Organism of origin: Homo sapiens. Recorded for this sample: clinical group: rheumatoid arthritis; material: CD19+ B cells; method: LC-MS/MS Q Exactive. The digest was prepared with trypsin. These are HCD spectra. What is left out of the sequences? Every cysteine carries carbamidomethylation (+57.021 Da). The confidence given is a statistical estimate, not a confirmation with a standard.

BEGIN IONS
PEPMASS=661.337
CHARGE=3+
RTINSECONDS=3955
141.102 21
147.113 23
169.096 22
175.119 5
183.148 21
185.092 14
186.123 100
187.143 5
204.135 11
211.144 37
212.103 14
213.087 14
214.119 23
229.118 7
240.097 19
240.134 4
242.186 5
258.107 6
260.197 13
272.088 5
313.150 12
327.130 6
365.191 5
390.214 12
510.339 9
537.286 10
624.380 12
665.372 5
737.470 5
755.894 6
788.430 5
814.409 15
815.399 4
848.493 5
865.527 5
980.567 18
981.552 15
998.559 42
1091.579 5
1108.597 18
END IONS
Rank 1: NVEQSSDLQDQLNHLLK selected as M+1 (90%)
Mods: none; Intensity explained: 50%; Bond coverage: 11 of 16; Source protein: BLOC-1-related complex subunit 7 (BORCS7, Q96B45); Protein's organism: Homo sapiens; Neutral mass: 1980.989 Da (M+1 peak)
Peaks accounted for:
  147.113 y1
  186.123 a2
  187.143 y3^2
  214.119 b2
  229.118 int VE
  240.097 int EQ-H2O
  242.186 y2-H2O
  258.107 int EQ
  260.197 y2
  365.191 int LNH
  510.339 y4
  624.380 y5
  737.470 y6
  755.894 y13^2
  848.493 y7-NH3
  865.527 y7
  980.567 y8
  1091.579 y9-NH3
  1108.597 y9